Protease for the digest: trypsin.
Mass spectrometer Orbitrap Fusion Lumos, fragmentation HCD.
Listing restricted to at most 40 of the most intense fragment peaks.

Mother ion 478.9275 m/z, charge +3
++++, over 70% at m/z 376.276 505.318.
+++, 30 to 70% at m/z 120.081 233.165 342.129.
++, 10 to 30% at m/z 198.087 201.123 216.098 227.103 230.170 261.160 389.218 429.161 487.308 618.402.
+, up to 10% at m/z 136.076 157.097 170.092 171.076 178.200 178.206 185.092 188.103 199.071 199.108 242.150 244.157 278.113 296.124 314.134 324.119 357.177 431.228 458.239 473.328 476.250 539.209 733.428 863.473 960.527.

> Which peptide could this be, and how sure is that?
FIQSPEDLEK(+229.16) (almost certain, 99%)

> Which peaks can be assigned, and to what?
* 120.081 = imm(F)
* 157.097 = internal-SP-28
* 185.092 = internal-SP
* 188.103 = internal-QS-28
* 198.087 = internal-QS-18
* 199.108 = internal-PE-28
* 216.098 = internal-QS
* 227.103 = internal-PE
* 230.170 = whole tag
* 233.165 = a2
* 242.150 = internal-IQ
* 244.157 = y2-18^2
* 261.160 = b2
* 296.124 = internal-SPE-18
* 314.134 = internal-SPE
* 324.119 = internal-PED-18
* 342.129 = internal-PED
* 376.276 = y1
* 389.218 = b3
* 429.161 = internal-SPED
* 458.239 = b4-18
* 476.250 = b4
* 487.308 = y2-18
* 505.318 = y2
* 618.402 = y3
* 733.428 = y4

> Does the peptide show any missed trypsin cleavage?
Zero missed sites.

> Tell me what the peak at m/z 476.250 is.
You are looking at b4 at m/z 476.250, which corresponds to the first 4 residues (FIQS), charge 1+.